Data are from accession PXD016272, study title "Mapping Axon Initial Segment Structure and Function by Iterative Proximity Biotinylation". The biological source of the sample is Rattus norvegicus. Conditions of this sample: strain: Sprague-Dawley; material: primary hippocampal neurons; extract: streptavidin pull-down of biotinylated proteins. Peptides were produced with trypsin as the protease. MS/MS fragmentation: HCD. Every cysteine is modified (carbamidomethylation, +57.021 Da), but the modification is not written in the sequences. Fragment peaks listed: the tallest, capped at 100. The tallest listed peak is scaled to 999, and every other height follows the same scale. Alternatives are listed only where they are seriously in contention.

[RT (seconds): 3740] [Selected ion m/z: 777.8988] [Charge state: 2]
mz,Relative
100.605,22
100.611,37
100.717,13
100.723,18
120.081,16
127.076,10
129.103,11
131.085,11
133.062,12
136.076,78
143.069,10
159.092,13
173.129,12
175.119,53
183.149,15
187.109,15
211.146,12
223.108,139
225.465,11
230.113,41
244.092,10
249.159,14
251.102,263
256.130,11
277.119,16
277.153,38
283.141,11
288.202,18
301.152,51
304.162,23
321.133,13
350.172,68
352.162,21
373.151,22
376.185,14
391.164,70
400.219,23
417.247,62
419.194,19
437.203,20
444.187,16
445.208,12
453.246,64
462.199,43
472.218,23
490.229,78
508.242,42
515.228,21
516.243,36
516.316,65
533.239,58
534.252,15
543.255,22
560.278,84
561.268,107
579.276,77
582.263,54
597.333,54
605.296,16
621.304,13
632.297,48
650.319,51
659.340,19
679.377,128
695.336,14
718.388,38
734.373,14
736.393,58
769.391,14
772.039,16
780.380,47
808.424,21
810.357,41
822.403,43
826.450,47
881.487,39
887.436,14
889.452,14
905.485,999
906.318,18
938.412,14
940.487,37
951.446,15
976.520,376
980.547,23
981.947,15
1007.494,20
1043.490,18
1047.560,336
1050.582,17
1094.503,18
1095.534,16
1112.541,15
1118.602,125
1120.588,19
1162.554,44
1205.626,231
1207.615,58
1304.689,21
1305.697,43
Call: SYVSAAAPSAFQSLR, 99%
Modifications: none | Formula: C69H107N19O22 | Calculated monoisotopic mass: 1553.7838 Da | Precursor mass error: -0.5 ppm | Intensity explained: 64% | Backbone bonds with an ion: 10 of 14 | Species: Rattus norvegicus
Assigned peaks:
120.081 → imm. F
136.076 → imm. Y
175.119 → y1
187.109 → internal VS
223.108 → a2
230.113 → internal SAA
251.102 → b2
256.130 → internal APS
288.202 → y2
301.152 → internal SAAA
350.172 → b3
419.194 → b4-18
437.203 → b4
453.246 → y8(2+)
490.229 → b5-18
508.242 → b5
561.268 → b6-18
579.276 → b6
632.297 → b7-18
650.319 → b7
734.373 → y14(2+)
769.391 → parent-17(2+)
808.424 → y7
887.436 → b10-18
905.485 → y8
976.520 → y9
1047.560 → y10
1118.602 → y11
1162.554 → b12-18
1205.626 → y12
1304.689 → y13